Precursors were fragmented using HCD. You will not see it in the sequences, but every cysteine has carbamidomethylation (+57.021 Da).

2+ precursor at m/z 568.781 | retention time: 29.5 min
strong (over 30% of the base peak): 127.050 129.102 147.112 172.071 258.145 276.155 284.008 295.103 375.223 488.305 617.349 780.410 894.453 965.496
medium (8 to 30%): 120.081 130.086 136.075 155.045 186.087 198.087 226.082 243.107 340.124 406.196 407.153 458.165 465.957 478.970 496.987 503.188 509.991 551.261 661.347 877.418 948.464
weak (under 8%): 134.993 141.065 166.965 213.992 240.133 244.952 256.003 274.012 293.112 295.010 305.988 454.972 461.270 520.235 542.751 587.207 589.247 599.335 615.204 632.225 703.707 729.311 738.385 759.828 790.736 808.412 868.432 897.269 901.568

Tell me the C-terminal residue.
K, that is, lysine.

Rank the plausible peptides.
GNANYEIVEK (0.99)

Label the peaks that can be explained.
[(147.112, "y1+"), (276.155, "y2+"), (375.223, "y3+"), (488.305, "y4+"), (617.349, "y5+"), (780.410, "y6+"), (894.453, "y7+"), (965.496, "y8+"), (172.071, "b2+"), (243.107, "b3+"), (129.102, "y1-H2O+"), (130.086, "y1-NH3+"), (258.145, "y2-H2O+"), (599.335, "y5-H2O+"), (948.464, "y8-NH3+"), (155.045, "b2-NH3+"), (226.082, "b3-NH3+"), (340.124, "b4-NH3+"), (503.188, "b5-NH3+"), (632.225, "b6-NH3+"), (186.087, "internal NA"), (293.112, "internal YE"), (406.196, "internal YEI"), (407.153, "internal NYE"), (520.235, "internal NYEI"), (136.075, "imm. Y")]

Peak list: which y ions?
y1, y2, y3, y4, y5, y6, y7 and y8.

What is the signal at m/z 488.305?
The signal at m/z 488.305 is annotated y4+: the last 4 residues (IVEK), charge 1+.

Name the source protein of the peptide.
Lysophospholipase D GDPD1 (GDPD1, Q8N9F7), residues 179 to 188.

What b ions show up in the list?
b2 and b3.